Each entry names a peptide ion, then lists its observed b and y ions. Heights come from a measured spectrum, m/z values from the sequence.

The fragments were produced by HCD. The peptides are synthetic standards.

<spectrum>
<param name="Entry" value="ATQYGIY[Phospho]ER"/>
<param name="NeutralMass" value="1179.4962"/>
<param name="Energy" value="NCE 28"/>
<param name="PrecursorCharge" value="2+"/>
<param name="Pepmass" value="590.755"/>
<moz>880.360 717.297 660.275 555.237 547.191 521.235 504.713 464.214 440.684 359.152 304.162 301.151 175.119 173.092</moz>
<ab>87 100 11 3 35 2 6 5 3 8 4 12 6 7</ab>
<assignment>"y6" "y5" "y4" "y8++" "y3" "b5" "y7++" "b4" "y6++" "y5++" "y2" "b3" "y1" "b2"</assignment>
</spectrum>

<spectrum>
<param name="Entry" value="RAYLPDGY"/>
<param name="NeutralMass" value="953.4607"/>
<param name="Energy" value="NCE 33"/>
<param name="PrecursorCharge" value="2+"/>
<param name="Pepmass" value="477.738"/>
<moz>773.394 716.373 504.293 451.182 391.209 354.130 239.103 228.146 182.081</moz>
<ab>30 49 100 15 25 2 22 2 46</ab>
<assignment>"b7" "b6" "b4" "y4" "b3" "y3" "y2" "b2" "y1"</assignment>
</spectrum>

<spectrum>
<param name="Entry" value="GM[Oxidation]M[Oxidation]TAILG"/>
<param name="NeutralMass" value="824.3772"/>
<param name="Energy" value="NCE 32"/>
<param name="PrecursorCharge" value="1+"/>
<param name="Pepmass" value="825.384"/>
<moz>750.352 637.268 524.184 453.147 352.100 205.064 189.123</moz>
<ab>12 60 100 35 55 52 4</ab>
<assignment>"b7" "b6" "b5" "b4" "b3" "b2" "y2"</assignment>
</spectrum>

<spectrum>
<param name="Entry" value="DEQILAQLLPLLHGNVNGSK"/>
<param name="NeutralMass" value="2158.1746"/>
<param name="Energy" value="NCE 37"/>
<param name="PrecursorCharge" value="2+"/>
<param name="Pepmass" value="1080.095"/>
<moz>1673.970 1560.886 1489.849 1361.790 1248.706 1135.622 1038.569 925.485 911.483 812.401 798.399 675.342 670.341 618.321 599.304 568.315 504.278 486.219 405.209 373.135 291.166 245.077 234.145 147.113</moz>
<ab>4 6 2 7 13 50 2 12 7 33 6 30 13 6 15 3 4 45 10 100 4 35 3 4</ab>
<assignment>"y16" "y15" "y14" "y13" "y12" "y11" "y10" "y9" "b8" "y8" "b7" "y7" "b6" "y6" "b5" "y11++" "y5" "b4" "y4" "b3" "y3" "b2" "y2" "y1"</assignment>
</spectrum>

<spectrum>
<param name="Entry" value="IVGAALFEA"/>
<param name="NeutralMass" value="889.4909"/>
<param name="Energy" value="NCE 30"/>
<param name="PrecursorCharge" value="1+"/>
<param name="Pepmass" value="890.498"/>
<moz>801.451 777.414 678.346 672.408 550.287 525.340 479.250 412.255 366.166 341.218 270.181 219.098 213.160</moz>
<ab>2 1 2 8 2 27 4 100 16 24 20 6 12</ab>
<assignment>"b8" "y8" "y7" "b7" "y5" "b6" "y4" "b5" "y3" "b4" "b3" "y2" "b2"</assignment>
</spectrum>

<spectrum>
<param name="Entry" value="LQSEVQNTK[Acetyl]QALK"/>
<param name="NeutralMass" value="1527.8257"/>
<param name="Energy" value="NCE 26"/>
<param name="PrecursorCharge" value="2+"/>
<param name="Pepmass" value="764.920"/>
<moz>1382.727 1287.690 1200.658 1198.606 1071.616 1070.548 972.547 900.442 844.489 799.394 730.446 708.378 685.352 644.349 629.398 557.293 536.311 486.777 459.293 458.225 331.234 329.182 260.197 242.150 147.113</moz>
<ab>3 100 17 2 34 2 52 2 32 2 12 9 4 6 11 7 4 2 9 11 11 10 8 54 9</ab>
<assignment>"b12" "y11" "y10" "b10" "y9" "b9" "y8" "b8" "y7" "b7" "y6" "y12++" "b6" "y11++" "y5" "b5" "y9++" "y8++" "y4" "b4" "y3" "b3" "y2" "b2" "y1"</assignment>
</spectrum>

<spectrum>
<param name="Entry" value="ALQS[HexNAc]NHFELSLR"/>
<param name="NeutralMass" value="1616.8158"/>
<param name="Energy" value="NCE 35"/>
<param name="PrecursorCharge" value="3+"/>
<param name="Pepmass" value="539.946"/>
<moz>1015.532 901.489 764.430 617.362 508.270 488.319 451.248 375.235 313.187 185.128 175.119</moz>
<ab>35 69 100 60 9 42 28 23 21 44 39</ab>
<assignment>"y8" "y7" "y6" "y5" "y8++" "y4" "y7++" "y3" "b3" "b2" "y1"</assignment>
</spectrum>

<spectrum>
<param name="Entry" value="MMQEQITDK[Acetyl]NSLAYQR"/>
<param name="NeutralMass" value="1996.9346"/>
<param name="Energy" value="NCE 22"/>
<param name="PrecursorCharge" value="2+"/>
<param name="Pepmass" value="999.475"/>
<moz>1607.802 1532.708 1478.760 1461.671 1350.701 1348.587 1261.555 1237.617 1147.512 1136.569 1021.543 977.407 868.434 862.380 851.437 761.332 737.394 650.362 648.248 537.278 520.189 466.241 391.147 303.178 263.088 175.119</moz>
<ab>14 24 18 14 37 4 15 100 16 32 17 11 35 14 38 43 25 11 24 61 15 58 19 28 3 16</ab>
<assignment>"y13" "b13" "y12" "b12" "y11" "b11" "b10" "y10" "b9" "y9" "y8" "b8" "y14++" "b7" "y7" "b6" "y6" "y5" "b5" "y4" "b4" "y3" "b3" "y2" "b2" "y1"</assignment>
</spectrum>

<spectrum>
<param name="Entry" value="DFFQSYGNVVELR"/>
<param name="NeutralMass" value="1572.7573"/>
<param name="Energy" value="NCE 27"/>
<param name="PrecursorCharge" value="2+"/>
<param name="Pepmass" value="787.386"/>
<moz>1311.669 1164.601 1058.458 1036.542 949.510 788.325 786.447 729.425 656.338 625.262 615.382 582.804 538.230 516.314 417.246 410.171 288.203 263.103 175.119</moz>
<ab>6 34 4 100 52 1 73 12 8 10 9 5 7 27 26 22 18 54 10</ab>
<assignment>"y11" "y10" "b9" "y9" "y8" "b6" "y7" "y6" "y11++" "b5" "y5" "y10++" "b4" "y4" "y3" "b3" "y2" "b2" "y1"</assignment>
</spectrum>

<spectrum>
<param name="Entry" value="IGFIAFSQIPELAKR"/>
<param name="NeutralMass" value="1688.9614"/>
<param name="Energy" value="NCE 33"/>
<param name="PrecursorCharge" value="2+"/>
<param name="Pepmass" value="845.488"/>
<moz>1576.885 1372.795 1259.711 1188.674 1041.605 977.545 954.573 864.461 826.515 788.946 760.435 713.430 686.901 649.371 630.359 616.378 594.840 521.306 502.302 487.335 431.265 374.251 318.181 303.214 175.119 171.113</moz>
<ab>1 8 65 67 74 3 24 5 28 3 2 100 5 3 6 3 3 3 8 11 6 7 69 5 15 7</ab>
<assignment>"y14" "y12" "y11" "y10" "y9" "b9" "y8" "b8" "y7" "y14++" "y13++" "y6" "y12++" "b6" "y11++" "y5" "y10++" "y9++" "b5" "y4" "b4" "y3" "b3" "y2" "y1" "b2"</assignment>
</spectrum>

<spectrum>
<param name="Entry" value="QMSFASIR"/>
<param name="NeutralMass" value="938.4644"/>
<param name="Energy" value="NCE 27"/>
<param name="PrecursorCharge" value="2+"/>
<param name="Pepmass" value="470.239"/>
<moz>811.413 680.373 593.341 446.272 406.210 375.235 347.138 340.690 297.174 288.203 260.106 175.119</moz>
<ab>9 100 29 94 2 48 2 4 6 7 8 16</ab>
<assignment>"y7" "y6" "y5" "y4" "y7++" "y3" "b3" "y6++" "y5++" "y2" "b2" "y1"</assignment>
</spectrum>

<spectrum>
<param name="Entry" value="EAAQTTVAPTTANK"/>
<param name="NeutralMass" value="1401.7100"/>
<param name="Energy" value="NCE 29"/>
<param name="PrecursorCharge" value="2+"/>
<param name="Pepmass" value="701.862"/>
<moz>1202.638 1131.600 1003.542 902.494 801.446 702.378 701.346 631.341 501.230 400.183 332.193 272.124 261.156 201.087 147.113</moz>
<ab>4 5 44 44 27 100 34 45 3 10 4 4 3 11 2</ab>
<assignment>"y12" "y11" "y10" "y9" "y8" "y7" "b7" "y6" "b5" "b4" "y3" "b3" "y2" "b2" "y1"</assignment>
</spectrum>